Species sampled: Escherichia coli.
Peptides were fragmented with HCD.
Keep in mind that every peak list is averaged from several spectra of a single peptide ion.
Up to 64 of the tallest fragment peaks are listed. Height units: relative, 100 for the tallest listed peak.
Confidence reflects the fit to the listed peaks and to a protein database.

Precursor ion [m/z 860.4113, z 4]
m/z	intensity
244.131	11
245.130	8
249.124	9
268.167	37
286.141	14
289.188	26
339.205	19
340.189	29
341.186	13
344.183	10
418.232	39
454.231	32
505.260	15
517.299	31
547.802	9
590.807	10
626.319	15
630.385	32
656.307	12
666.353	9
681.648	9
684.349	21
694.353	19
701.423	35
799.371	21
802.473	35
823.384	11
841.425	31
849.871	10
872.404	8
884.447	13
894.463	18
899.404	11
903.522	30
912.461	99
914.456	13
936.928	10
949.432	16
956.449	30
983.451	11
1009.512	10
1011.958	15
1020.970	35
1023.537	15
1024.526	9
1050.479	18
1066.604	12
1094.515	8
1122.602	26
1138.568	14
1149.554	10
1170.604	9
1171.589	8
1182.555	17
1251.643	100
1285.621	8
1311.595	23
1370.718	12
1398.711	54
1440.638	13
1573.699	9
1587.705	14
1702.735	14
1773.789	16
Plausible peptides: {"LDGASLHFAPLEFPAVADFEC[Glutathione]TTALVEAAK": "99%"}
Matched intensity: 71%; Order taken from the database: L1-G3, A4-H7, P14-A15, A28-K30
Annotation: 1251.643 = b(12), 912.461 = b(9), 1398.711 = b(13), 418.232 = y(4), 268.167 = internal PAV, 802.473 = y(8), 1020.970 = y(17) 2+, 701.423 = y(7), 454.231 = internal PAVAD, 630.385 = y(6), 841.425 = b(8), 517.299 = y(5), 903.522 = y(9), 340.189 = internal PLE, 1122.602 = b(11), 289.188 = y(3), 1311.595 = y(10), 339.205 = internal PAVA, 694.353 = b(7), 1773.789 = y(14), 626.319 = b(12) 2+, 505.260 = b(10) 2+, 1011.958 = y(17)-H2O 2+, 1702.735 = y(13), 1587.705 = y(12), 286.141 = b(3), 1440.638 = y(11), 1370.718 = a(13), 656.307 = y(10) 2+, 1009.512 = b(10), 936.928 = y(15) 2+, 666.353 = a(7), 245.130 = internal FP, 1094.515 = y(18) 2+